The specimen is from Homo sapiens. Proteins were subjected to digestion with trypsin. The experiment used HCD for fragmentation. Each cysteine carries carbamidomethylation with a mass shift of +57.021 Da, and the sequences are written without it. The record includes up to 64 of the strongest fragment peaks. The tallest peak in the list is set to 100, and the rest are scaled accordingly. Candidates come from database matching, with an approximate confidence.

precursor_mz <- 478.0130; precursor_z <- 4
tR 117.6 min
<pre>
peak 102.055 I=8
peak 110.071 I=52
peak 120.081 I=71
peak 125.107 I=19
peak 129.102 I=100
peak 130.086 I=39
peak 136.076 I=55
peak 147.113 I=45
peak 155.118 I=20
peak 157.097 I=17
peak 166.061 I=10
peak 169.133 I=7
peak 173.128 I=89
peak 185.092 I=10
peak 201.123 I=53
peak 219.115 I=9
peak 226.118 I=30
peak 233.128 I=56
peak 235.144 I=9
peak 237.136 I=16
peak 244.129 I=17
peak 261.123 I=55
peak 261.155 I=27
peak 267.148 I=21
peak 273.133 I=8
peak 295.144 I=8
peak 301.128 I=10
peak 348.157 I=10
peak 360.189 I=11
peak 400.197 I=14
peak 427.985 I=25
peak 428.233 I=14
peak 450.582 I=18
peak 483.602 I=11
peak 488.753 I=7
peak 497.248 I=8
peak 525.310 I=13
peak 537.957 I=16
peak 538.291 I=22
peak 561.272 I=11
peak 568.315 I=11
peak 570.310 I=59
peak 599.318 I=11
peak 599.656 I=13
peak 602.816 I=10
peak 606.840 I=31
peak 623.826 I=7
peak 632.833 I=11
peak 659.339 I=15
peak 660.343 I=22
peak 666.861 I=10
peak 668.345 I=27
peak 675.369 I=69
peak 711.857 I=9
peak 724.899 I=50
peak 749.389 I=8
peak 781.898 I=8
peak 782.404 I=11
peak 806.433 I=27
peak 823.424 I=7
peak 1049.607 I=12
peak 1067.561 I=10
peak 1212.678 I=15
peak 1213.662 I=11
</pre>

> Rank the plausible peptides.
{"LSPYVHYTFRVTAINK": "99%"}

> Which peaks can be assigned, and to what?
{"H immonium": 110.071, "F immonium": 120.081, "y1-18": 129.102, "y1-17": 130.086, "Y immonium": 136.076, "y1": 147.113, "SP-28 internal": 157.097, "a2": 173.128, "SP internal": 185.092, "b2": 201.123, "PY-28 internal": 233.128, "VH internal": 237.136, "y2-17": 244.129, "PY internal": 261.123, "y2": 261.155, "HY-28 internal": 273.133, "HY internal": 301.128, "SPY internal": 348.157, "PYV internal": 360.189, "YVH internal": 400.197, "y14^4+": 427.985, "y14^4+ isotope": 428.233, "y11^3+": 450.582, "y12^3+": 483.602, "PYVH internal": 497.248, "y9^2+": 525.310, "y13^3+": 537.957, "y13^3+ isotope": 538.291, "y14^3+": 570.310, "y15^3+": 599.318, "y15^3+ isotope": 599.656, "y10^2+": 606.840, "b10-18^2+": 623.826, "b10^2+": 632.833, "y11-17^2+": 666.861, "y11^2+": 675.369, "y12^2+": 724.899, "y13^2+": 806.433, "y9": 1049.607, "y10": 1212.678}